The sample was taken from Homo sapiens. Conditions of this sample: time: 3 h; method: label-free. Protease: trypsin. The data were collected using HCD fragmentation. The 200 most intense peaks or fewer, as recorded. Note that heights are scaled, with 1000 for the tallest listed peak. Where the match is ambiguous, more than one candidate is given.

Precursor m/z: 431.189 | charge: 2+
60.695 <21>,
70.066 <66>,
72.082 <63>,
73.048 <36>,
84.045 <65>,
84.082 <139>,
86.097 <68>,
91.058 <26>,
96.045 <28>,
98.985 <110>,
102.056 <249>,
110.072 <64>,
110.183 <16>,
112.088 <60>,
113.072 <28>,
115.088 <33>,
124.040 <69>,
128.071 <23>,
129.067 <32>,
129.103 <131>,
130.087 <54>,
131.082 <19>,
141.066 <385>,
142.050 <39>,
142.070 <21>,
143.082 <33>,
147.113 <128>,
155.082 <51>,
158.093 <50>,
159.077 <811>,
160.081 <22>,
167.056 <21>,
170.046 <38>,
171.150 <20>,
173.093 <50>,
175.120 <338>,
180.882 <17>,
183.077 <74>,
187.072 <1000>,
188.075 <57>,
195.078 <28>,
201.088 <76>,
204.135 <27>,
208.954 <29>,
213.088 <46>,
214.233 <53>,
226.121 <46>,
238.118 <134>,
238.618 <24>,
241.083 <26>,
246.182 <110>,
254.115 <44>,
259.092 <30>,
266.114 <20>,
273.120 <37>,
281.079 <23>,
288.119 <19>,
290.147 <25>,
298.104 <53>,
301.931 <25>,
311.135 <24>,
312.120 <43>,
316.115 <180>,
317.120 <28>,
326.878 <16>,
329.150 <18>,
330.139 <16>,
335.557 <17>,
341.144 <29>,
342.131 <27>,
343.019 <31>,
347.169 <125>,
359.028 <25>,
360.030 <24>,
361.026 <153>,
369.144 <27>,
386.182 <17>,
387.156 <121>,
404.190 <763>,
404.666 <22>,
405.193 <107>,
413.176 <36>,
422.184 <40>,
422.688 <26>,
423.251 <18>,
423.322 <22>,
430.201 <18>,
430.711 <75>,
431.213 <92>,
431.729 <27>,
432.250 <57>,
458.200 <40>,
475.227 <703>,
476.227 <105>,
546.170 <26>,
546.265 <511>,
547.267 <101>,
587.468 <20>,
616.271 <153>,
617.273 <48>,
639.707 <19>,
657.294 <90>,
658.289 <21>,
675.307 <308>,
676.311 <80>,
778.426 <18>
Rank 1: GEEAAGGDR [near certain]
Modifications: none
Share of listed intensity explained: 68%
Bonds covered: 7 of 8
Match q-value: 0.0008
From protein: 5-hydroxymethyl-dUMP N-hydrolase (DNPH1, O43598)
Residues: 66-74
Organism: Homo sapiens
Neutral mass: 860.363 Da
Fragment assignments:
84.045: imm. E-H2O
102.056: imm. E
112.088: imm. R-NH3
115.088: int. AA-CO
129.067: int. AG
143.082: int. AA
158.093: y1-NH3
159.077: a2
160.081: a2 iso1
173.093: int. EA-CO
175.120: y1
183.077: int. EA-H2O
187.072: b2
188.075: b2 iso1
201.088: int. EA
238.118: y5²⁺
238.618: y5²⁺ iso1
241.083: int. EE-H2O
259.092: int. EE
273.120: y2-NH3
288.119: a3
290.147: y2
298.104: b3-H2O
316.115: b3
317.120: b3 iso1
329.150: y7-H2O²⁺
330.139: y3-NH3
347.169: y3
369.144: b4-H2O
386.182: y4-H2O
387.156: b4
404.190: y4
405.193: y4 iso1
422.184: precursor-H2O²⁺
422.688: precursor-H2O²⁺ iso1
458.200: y5-NH3
475.227: y5
476.227: y5 iso1
546.265: y6
547.267: y6 iso1
657.294: y7-H2O
675.307: y7
676.311: y7 iso1